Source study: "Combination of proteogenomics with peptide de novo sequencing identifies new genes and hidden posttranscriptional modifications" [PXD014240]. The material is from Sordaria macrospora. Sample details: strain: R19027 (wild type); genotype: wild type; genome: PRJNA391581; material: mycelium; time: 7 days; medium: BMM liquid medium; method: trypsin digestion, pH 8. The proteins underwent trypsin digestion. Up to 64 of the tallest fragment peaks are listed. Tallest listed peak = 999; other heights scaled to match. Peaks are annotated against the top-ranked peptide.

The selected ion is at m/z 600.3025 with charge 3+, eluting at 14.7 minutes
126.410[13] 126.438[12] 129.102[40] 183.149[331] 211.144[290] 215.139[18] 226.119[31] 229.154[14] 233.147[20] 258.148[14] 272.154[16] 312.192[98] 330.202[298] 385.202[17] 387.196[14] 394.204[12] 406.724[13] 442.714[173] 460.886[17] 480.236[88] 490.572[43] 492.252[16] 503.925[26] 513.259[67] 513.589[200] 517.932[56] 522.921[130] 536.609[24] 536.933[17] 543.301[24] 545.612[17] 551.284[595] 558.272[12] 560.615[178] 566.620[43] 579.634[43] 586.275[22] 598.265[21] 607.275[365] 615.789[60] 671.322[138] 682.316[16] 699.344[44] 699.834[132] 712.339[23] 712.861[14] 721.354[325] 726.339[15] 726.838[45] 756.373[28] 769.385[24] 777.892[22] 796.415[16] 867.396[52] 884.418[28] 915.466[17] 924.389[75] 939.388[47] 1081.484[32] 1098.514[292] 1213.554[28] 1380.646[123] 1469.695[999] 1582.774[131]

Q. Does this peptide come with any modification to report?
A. No modifications to list.

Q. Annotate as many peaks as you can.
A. 233.15 -> y2, 330.20 -> y3, 915.47 -> y9, 566.62 -> y15^3, 387.20 -> b3, 543.30 -> b4, 272.15 -> b4^2, 769.39 -> b6, 385.20 -> b6^2, 884.42 -> b7, 442.71 -> b7^2, 492.25 -> b8^2, 1098.51 -> b9, 1213.55 -> b10, 607.28 -> b10^2, 671.32 -> b11^2, 699.83 -> b12^2, 1469.70 -> b13, 215.14 -> y2-H2O, 312.19 -> y3-H2O, 867.40 -> b7-NH3, 1081.48 -> b9-NH3, 598.27 -> b10-H2O^2, 1380.65 -> b12-H2O, 726.34 -> b13-H2O^2, 726.84 -> b13-NH3^2, 183.15 -> int. PL-CO, 211.14 -> int. PL, 226.12 -> int. GAP

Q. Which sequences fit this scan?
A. TRERPEDVDDKGAPLT
Confidence: 99%